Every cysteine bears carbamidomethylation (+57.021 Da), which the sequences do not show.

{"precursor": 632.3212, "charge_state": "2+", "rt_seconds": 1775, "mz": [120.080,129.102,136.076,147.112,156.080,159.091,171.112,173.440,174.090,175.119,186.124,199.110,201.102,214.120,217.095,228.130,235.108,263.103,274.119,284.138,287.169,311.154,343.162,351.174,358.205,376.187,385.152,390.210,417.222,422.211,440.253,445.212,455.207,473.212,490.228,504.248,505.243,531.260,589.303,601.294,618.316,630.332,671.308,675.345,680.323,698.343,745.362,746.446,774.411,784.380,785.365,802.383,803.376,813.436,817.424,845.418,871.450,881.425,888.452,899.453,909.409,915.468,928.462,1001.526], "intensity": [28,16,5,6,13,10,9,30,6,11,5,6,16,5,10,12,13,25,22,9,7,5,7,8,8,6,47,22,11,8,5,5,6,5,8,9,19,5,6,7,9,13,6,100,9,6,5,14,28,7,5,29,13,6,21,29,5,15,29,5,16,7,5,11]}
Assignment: FDLNVGIDNTR
Match confidence: 50%
Next best: FDLNVGLDNTR (50%)
I/L variants: identical fragment masses.
Assigned peaks under the best match: y1 (175.119) | y3 (390.210) | y4 (505.243) | y5 (618.316) | y6 (675.345) | y7 (774.411) | y8 (888.452) | y9 (1001.526) | b2 (263.103) | b3 (376.187) | b4 (490.228) | b5 (589.303) | y5-NH3 (601.294) | b4-NH3 (473.212) | a2 (235.108) | internal-DLN (343.162) | imm F (120.080)

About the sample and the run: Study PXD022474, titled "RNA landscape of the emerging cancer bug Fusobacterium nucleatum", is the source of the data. The sample was obtained from Fusobacterium nucleatum subsp. nucleatum ATCC 23726. Recorded for this sample: strain: ATCC 23726. Proteins were digested with trypsin. The fragmentation method was HCD, and the measurements were made on Orbitrap Fusion.